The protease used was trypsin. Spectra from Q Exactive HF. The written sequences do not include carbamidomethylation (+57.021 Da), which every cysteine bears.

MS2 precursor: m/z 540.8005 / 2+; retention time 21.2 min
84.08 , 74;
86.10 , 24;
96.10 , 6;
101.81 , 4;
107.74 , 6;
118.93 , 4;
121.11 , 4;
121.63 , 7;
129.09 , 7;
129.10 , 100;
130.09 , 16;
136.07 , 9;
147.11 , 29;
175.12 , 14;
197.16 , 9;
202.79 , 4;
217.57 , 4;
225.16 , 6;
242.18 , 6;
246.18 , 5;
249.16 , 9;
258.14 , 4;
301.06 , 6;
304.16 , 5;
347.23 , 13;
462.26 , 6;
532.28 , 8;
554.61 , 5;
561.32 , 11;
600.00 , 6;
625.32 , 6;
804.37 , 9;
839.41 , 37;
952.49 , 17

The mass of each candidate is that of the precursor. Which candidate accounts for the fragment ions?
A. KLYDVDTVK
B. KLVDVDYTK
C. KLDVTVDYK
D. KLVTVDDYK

A. Number of matched b and y ions: 8 for A, 5 for B, 5 for C and 4 for D.

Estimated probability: 0.99
Fragment assignments: {"84.08": "imm(K-NH3)", "86.10": "imm(L/I)", "129.10": "y1-H2O", "130.09": "y1-NH3", "136.07": "imm(Y)", "147.11": "y1", "225.16": "b2-NH3", "242.18": "b2", "246.18": "y2", "347.23": "y3", "462.26": "y4", "532.28": "parent-NH3++", "561.32": "y5", "839.41": "y7", "952.49": "y8"}